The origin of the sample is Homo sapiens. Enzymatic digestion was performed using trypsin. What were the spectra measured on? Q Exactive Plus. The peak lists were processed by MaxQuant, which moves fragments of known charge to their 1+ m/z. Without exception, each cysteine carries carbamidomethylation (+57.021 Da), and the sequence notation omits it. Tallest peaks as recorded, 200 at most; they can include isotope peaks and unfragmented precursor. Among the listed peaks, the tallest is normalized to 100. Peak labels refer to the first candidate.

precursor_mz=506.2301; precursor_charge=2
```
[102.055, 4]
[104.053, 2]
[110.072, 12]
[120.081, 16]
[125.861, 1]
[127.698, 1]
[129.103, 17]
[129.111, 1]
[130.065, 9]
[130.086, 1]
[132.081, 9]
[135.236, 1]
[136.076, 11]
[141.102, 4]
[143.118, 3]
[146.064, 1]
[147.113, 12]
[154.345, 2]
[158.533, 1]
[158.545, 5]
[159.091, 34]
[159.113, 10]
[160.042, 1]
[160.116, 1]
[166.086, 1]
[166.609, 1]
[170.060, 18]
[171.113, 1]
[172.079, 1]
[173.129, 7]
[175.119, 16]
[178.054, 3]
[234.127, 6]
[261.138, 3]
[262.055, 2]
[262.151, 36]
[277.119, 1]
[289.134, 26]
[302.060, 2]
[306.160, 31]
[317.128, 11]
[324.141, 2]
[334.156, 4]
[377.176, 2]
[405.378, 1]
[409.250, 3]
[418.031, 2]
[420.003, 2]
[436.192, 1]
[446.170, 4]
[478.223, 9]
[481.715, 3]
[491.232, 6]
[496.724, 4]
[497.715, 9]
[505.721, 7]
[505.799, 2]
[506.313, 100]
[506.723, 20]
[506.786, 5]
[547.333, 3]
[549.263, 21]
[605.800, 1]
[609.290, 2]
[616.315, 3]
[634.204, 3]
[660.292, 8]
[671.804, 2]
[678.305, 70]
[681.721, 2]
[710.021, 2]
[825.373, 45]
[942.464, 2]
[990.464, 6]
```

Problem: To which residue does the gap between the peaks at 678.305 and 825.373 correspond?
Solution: The step is 147.068; phenylalanine (F) has residue mass 147.068 and matches it.

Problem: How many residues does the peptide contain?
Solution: Length: 8 residues.

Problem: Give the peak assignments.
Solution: y1 175.12, y2 262.15, y3 377.18, y4 478.22, y5 549.26, y6 678.31, y7 825.37, b2 334.16, y6-H2O 660.29, a2 306.16, prec-NH3++ 497.72, internal FE 277.12, immonium E 102.06, immonium F 120.08, immonium W 159.09

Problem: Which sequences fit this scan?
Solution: WFEATDSR
Confidence: secure, 99%

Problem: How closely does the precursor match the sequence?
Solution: Computed m/z 506.2302, giving -0.1 ppm error.

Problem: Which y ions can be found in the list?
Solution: y1, y2, y3, y4, y5, y6 and y7.

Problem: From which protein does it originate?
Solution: TRIO and F-actin-binding protein (TRIOBP, Q9H2D6), residues 1989 to 1996.

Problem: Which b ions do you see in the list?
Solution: b2.